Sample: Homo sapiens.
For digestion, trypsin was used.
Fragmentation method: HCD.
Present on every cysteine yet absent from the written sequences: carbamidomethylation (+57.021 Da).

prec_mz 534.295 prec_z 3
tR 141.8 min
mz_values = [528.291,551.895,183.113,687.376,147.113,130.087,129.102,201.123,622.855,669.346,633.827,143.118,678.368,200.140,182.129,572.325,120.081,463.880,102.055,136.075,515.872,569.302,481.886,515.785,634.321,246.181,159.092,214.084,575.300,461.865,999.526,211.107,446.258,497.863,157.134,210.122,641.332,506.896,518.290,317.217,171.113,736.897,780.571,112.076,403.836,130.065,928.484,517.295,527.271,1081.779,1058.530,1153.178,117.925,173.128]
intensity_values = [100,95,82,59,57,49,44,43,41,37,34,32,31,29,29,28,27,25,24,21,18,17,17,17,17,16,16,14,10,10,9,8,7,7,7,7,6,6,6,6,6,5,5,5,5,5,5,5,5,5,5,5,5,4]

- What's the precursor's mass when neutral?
  By the relation M = (m/z − 1.00728) × 3, M is 1599.863 Da.

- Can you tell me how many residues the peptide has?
  The peptide has 13 residues.

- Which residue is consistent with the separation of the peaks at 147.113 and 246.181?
  The spacing of 99.068 matches valine (V), whose residue mass is 99.068.

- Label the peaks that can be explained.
  147.113 is y1+, 246.181 is y2+, 317.217 is y3+, 446.258 is y4+, 575.300 is y5+, 515.785 is y8++, 572.325 is y9++, 622.855 is y10++, 687.376 is y11++, 736.897 is y12++, 129.102 is y1-H2O+, 130.087 is y1-NH3+, 678.368 is y11-H2O++, 210.122 is b2-H2O+, 211.107 is b2-NH3+, 569.302 is b9-H2O++, 633.827 is b10-H2O++, 634.321 is b10-NH3++, 669.346 is b11-H2O++, 200.140 is a2+, 528.291 is precursor-H2O+++, 143.118 is internal-AV-CO, 171.113 is internal-AV, 102.055 is E immonium, 159.092 is W immonium

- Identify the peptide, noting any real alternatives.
  QVETLRLWEEAVK
Certainty: secure

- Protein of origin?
  Vascular endothelial zinc finger 1 (VEZF1, Q14119), residues 363 to 375.

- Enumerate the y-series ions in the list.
  y1, y2, y3, y4, y5, y8, y9, y10, y11 and y12.

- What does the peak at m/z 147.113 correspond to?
  The ion at m/z 147.113 is y1+, corresponding to the last residue (K), charge 1+.